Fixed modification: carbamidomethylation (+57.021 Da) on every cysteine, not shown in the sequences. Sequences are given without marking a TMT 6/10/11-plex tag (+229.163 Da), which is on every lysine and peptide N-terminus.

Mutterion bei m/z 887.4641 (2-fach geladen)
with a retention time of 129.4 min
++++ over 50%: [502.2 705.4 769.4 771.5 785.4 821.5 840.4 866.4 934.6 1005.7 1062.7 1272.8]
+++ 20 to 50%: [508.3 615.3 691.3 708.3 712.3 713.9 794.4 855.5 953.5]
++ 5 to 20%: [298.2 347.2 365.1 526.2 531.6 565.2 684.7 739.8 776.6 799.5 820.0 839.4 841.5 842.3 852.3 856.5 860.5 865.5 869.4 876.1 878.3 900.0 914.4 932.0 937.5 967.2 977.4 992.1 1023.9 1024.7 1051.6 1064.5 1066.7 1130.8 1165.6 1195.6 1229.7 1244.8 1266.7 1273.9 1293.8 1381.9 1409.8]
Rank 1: YDTVIIAGPIHCW (almost certain)
Modified residues: only the fixed ones
Theoretical neutral mass: 1772.9123 Da
Backbone bonds with an ion: 11 of 12
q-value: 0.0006
From protein: Flavodoxin-like domain-containing protein (PAPYR_5731, A0ABQ8UH26)
Residues: 93-105
Cleavage: one end was not made by the enzyme
Order taken from the database: Y1-D2
Assigned peaks: 365.1 y2, 502.2 y3, 615.3 y4, 712.3 y5, 769.4 y6, 840.4 y7, 953.5 y8, 1066.7 y9, 1165.6 y10, 1266.7 y11, 508.3 b2, 708.3 b4, 821.5 b5, 934.6 b6, 1005.7 b7, 1062.7 b8, 1272.8 b10, 1409.8 b11, 705.4 b11^2, 785.4 b12^2, 347.2 y2-H2O, 1244.8 a10, 1381.9 y12 or a11, 878.3 precursor-H2O^2, 841.5 y7 isotope, 1273.9 b10 isotope

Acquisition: This sample is of Paratrimastix pyriformis origin. Enzymatic digestion was performed using trypsin. Precursors were fragmented using CID; instrument: Orbitrap Fusion. Expect fragment mass errors of up to 0.5 m/z.